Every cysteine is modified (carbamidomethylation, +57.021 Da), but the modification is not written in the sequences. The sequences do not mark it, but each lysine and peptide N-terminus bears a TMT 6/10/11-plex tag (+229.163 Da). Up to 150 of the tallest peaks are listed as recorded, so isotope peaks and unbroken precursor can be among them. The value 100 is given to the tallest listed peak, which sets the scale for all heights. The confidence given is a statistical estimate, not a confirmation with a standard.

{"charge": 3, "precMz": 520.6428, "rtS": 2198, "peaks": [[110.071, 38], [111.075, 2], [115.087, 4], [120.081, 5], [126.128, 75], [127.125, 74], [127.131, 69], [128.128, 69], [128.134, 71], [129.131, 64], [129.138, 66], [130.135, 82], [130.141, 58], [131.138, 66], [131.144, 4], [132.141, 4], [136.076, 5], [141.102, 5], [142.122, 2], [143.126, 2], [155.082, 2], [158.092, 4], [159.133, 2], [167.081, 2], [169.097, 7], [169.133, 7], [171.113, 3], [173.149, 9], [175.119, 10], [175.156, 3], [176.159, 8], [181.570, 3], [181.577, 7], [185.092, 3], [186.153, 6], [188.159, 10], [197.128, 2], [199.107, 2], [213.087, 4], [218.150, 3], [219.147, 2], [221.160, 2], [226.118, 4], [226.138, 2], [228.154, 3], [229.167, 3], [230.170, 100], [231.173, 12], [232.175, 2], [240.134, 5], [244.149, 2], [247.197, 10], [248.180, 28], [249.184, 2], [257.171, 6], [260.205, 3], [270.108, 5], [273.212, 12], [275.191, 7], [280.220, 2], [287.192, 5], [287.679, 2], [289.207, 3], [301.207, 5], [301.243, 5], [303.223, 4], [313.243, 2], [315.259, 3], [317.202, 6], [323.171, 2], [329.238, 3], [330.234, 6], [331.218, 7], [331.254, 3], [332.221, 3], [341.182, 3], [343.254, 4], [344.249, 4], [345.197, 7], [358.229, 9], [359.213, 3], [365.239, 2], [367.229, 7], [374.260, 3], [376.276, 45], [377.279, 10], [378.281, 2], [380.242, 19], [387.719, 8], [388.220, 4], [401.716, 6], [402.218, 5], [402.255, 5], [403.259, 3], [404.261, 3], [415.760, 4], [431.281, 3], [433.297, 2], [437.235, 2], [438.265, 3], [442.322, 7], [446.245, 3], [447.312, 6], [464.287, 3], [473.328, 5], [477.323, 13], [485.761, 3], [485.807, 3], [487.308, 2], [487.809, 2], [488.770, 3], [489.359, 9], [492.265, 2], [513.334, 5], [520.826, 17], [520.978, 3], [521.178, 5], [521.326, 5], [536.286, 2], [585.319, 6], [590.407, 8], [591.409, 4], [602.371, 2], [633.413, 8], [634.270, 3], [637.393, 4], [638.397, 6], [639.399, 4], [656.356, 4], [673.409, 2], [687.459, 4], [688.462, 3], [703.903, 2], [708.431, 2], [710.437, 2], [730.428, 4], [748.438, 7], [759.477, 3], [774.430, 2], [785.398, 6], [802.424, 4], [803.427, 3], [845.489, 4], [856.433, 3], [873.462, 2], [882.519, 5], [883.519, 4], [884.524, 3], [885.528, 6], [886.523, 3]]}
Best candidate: SREAEAPTLK - 98%
Mods: only the fixed ones
Calculated mass: 1558.9085 Da
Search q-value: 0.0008
Protein: Apoptotic chromatin condensation inducer in the nucleus (Acin1, Q9JIX8)
Measured neutral mass: 1558.907 Da
Order not shown by the fragments: R2-E5
Peak assignments:
* 230.170 = cleaved tag
* 130.135 = reporter
* 126.128 = reporter
* 127.125 = reporter
* 128.134 = reporter
* 128.128 = reporter
* 127.131 = reporter
* 129.138 = reporter
* 131.138 = reporter
* 129.131 = reporter
* 130.141 = reporter
* 376.276 = y1+
* 231.173 = cleaved tag iso1
* 377.279 = y1+ iso1
* 489.359 = y2+
* 590.407 = y3+
* 401.716 = b5++
* 785.398 = b5-NH3+
* 585.319 = b3-NH3+
* 317.202 = b1+
* 402.218 = b5++ iso1
* 287.192 = y3-NH3++
* 802.424 = b5+
* 687.459 = y4+
* 131.144 = reporter
* 656.356 = b4-NH3+
* 132.141 = reporter iso1
* 591.409 = y3+ iso1
* 688.462 = y4+ iso1
* 856.433 = b6-NH3+
* 803.427 = b5+ iso1
* 485.761 = b7++
* 289.207 = a1+
* 873.462 = b6+
* 774.430 = a5+
* 536.286 = b8++
* 437.235 = b6++
* 232.175 = cleaved tag iso2
* 378.281 = y1+ iso2

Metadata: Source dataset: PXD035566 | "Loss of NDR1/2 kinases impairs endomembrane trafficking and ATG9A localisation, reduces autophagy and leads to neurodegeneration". Sample species: Mus musculus. Digestion of the proteins employed trypsin. The spectra come from Orbitrap Eclipse, and fragmentation was by HCD.